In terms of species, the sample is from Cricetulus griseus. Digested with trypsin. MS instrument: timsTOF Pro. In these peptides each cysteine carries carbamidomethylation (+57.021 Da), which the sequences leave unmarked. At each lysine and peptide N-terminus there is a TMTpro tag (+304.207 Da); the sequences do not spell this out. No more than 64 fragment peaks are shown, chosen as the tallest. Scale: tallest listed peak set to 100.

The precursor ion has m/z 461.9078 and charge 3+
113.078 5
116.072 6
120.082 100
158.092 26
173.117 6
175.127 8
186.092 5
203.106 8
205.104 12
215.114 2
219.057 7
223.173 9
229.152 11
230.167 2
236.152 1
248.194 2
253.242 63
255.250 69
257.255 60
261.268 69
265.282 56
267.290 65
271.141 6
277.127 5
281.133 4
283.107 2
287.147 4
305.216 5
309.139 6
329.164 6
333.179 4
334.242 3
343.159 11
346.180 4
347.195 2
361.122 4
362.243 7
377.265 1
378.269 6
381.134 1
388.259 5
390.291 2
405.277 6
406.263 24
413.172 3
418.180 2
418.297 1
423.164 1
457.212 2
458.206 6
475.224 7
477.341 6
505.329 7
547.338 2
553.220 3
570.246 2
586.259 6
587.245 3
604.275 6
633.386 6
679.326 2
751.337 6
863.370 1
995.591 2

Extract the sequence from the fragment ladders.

Precursor m/z 461.9078 at 3+ works out to 1382.702 Da neutral mass.

y ladder (C-terminus first), start = water + proton (19.018):
y? 346.180: +327.162 = an unread stretch
y? 475.224: +129.044 = E
y? 604.275: +129.051 = E
y? 751.337: +147.062 = F
The last y ion falls 632.37 short of MH+, which corresponds to an unread stretch

b ions: N-terminus first, starting mass one proton (1.007):
b1 406.263: +405.256 = T with the terminal +304.21
b2 505.329: +99.066 = V
b3 633.386: +128.057 = Q

So far the sequence reads TVQFEE<gap 327.162>, with masses in place of the unread parts.

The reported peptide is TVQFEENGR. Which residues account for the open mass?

327.162 Da is NGR, whose residues add up to 327.166.
Whole peptide: calculated 1382.711 Da, measured 1382.702.

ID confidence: confident, 99%
Fragment assignments: F immonium (120.082) | y1-NH3 (158.092) | y2-NH3 (215.114) | cleaved tag (305.216) | y3 (346.180) | a1 (378.269) | b1 (406.263) | y4-H2O (457.212) | y4-NH3 (458.206) | y4 (475.224) | a2 (477.341) | b2 (505.329) | y5-H2O (586.259) | y5-NH3 (587.245) | y5 (604.275) | b3 (633.386) | y6 (751.337)